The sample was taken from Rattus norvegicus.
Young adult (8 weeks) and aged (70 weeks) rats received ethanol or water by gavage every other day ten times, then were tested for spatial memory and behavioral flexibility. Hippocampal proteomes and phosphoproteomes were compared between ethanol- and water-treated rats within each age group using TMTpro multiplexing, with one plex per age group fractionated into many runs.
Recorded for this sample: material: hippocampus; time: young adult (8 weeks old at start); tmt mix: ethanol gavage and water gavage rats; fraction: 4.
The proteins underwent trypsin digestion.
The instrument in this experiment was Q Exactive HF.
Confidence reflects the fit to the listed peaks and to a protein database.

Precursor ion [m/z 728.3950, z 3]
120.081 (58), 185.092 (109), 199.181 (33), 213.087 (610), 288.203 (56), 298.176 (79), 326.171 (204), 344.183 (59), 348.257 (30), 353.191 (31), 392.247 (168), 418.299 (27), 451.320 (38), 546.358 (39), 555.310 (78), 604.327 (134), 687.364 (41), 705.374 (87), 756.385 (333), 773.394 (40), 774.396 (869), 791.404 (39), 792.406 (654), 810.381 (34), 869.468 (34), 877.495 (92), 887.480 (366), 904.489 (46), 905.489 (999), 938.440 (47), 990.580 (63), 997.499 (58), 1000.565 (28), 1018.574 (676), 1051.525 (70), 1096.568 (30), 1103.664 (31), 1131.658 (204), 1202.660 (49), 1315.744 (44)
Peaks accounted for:
y2 +LR 288.20
y6 810.38
y7 +Q 938.44
y8 +I 1051.53
b1 +(+304.21)-I 418.30
b2 +Q 546.36
immonium F 120.08
Call: (+304.21)-IQSSADLIIQEFMDLR (probable, 90%)
PTMs: a TMTpro tag on the N-terminus
Theoretical neutral mass: 2182.1628 Da
Precursor error: +0.1 ppm
Matched intensity: 5%
Bonds covered: 6 of 15
Neutral mass: 2182.163 Da